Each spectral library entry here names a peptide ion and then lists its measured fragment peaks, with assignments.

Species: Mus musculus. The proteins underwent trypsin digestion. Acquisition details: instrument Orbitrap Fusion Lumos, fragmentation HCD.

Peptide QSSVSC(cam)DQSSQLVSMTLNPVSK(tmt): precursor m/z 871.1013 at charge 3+
<peaks>
169.133|7.1 [internal PV-CO]
178.200|14.0
178.206|5.4
187.108|2.9 [internal SV]
187.144|4.9
191.085|2.9 [internal SM-CO]
197.128|3.9 [internal PV]
198.087|2.6 [b2-H2O+]
199.072|2.1 [b2-NH3+]
215.085|3.0
216.098|9.6 [b2+]
219.080|2.8 [internal SM]
228.134|2.5 [internal LN]
230.170|19.3 [tag ion]
253.093|3.1
267.109|2.5
268.092|2.2
284.160|2.3 [internal PVS]
285.119|4.7 [b3-H2O+]
294.145|3.3
302.117|9.6 [internal SMT-H2O]
303.130|4.2 [b3+]
311.172|2.8 [internal NPV]
320.128|4.3 [internal SMT]
329.182|3.8 [internal SQL]
330.218|5.6 [y4++]
339.166|2.6
357.177|4.4
363.097|3.6 [internal SC(cam)D]
366.177|4.4
367.161|3.3
370.213|2.2
376.276|23.9 [y1+]
384.188|4.1 [b4-H2O+]
385.172|4.0 [b4-NH3+]
402.198|4.5 [b4+]
404.123|3.1 [internal C(cam)DQ]
416.214|2.6 [internal SSQL]
446.677|2.4
463.308|41.8 [y2+]
471.220|2.4 [b5-H2O+]
472.203|2.9 [b5-NH3+]
481.188|3.6
489.231|2.1 [b5+]
490.193|5.6
491.156|7.0 [internal SC(cam)DQ]
560.177|2.7
562.376|14.3 [y3+]
578.188|4.8
588.735|2.6
602.371|2.1
641.419|2.9 [y4-H2O+]
645.276|2.7
649.262|2.3 [b6+]
654.281|4.4
658.426|4.8
659.429|100.0 [y4+]
734.322|8.8
746.278|5.7 [b7-H2O+]
747.266|2.4 [b7-NH3+]
756.446|6.0 [y5-NH3+]
764.287|5.4 [b7+]
773.472|37.1 [y5+]
775.268|2.2
784.440|9.3
793.279|4.3
797.507|4.3
838.949|4.1
839.399|14.3
839.451|19.9
874.335|5.7 [b8-H2O+]
875.322|2.5 [b8-NH3+]
881.391|4.5
886.556|9.8 [y6+]
888.351|2.8
892.346|5.0 [b8+]
906.361|4.1
944.343|2.6
944.575|3.7
961.368|5.8 [b9-H2O+]
962.355|4.6 [b9-NH3+]
979.377|4.1 [b9+]
987.602|8.3 [y7+]
1005.429|3.6
1030.389|3.9
1048.399|3.7 [b10-H2O+]
1066.412|2.9 [b10+]
1092.463|2.2
1118.643|4.3 [y8+]
1158.446|3.0
1176.459|9.3 [b11-H2O+]
1187.571|2.2
1188.649|5.0 [y9-NH3+]
1194.469|11.1 [b11+]
1205.675|7.9 [y9+]
1289.539|3.1 [b12-H2O+]
1290.530|5.2 [b12-NH3+]
1304.743|2.4 [y10+]
1307.552|4.5 [b12+]
1522.774|2.2
</peaks>
Match confidence: 99%

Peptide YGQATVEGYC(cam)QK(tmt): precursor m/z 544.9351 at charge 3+
<peaks>
133.043|24.0 [imm C(cam)]
136.076|100.0 [imm Y]
144.011|2.3
155.082|2.2
157.097|2.2
159.092|4.0
169.061|3.0 [internal EG-H2O]
173.128|6.2 [internal TV-CO]
175.119|4.4
178.065|5.0
178.204|15.5
181.061|2.0
181.097|5.0
186.087|7.0 [internal GQ]
187.071|3.2 [internal EG]
193.097|11.2 [a2+]
199.108|2.5
201.123|7.0 [internal TV]
212.103|3.5
221.092|6.1 [b2+]
227.103|3.2
229.118|4.7 [internal VE]
230.170|28.0 [tag ion]
233.129|3.1
238.119|6.2
240.098|2.3
243.666|2.8
244.158|3.5 [y2-NH3++]
248.181|2.2
254.150|4.8
257.125|3.3 [internal GQA]
269.663|8.5
283.141|4.1
286.140|3.0 [internal VEG]
289.097|4.0 [internal C(cam)Q]
304.130|3.8
306.654|2.5
315.168|4.1
323.136|4.4
323.681|5.4
324.102|2.1 [internal YC(cam)]
324.173|3.3 [y3-NH3++]
332.125|3.2 [b3-NH3+]
332.686|5.7 [y3++]
340.162|3.5
349.151|13.4 [b3+]
359.250|2.8 [y1-NH3+]
375.167|4.3
376.276|92.5 [y1+]
386.244|4.0
386.260|2.4
403.198|3.0
415.162|2.1
420.188|4.6 [b4+]
431.290|2.5
448.252|5.1
458.204|2.6
467.192|2.5
473.329|2.8
474.239|4.2
486.198|2.5
486.324|4.1 [y2-H2O+]
487.308|29.4 [y2-NH3+]
489.360|10.1
503.226|6.0 [b5-H2O+]
504.335|56.9 [y2+]
517.338|3.6
521.237|2.2 [b5+]
538.319|2.0
557.272|2.6
561.335|7.8
588.429|3.0
589.267|8.4
589.432|3.3
590.270|8.6
602.293|3.3 [b6-H2O+]
602.372|6.2
606.295|2.2
607.295|2.6
647.339|7.0 [y3-NH3+]
664.365|41.3 [y3+]
674.447|2.4
676.453|2.4
689.476|4.5
690.480|4.8
698.394|8.1
717.362|6.3
718.366|6.5
788.358|3.1 [b8-H2O+]
789.360|3.7
811.479|3.4
827.429|3.0 [y4+]
828.431|3.2 [y4+ isotope]
884.449|6.6 [y5+]
885.452|9.2
932.443|3.8
935.449|2.4
935.585|4.3
1013.493|2.9 [y6+]
1014.495|5.3
</peaks>
Match confidence: 99%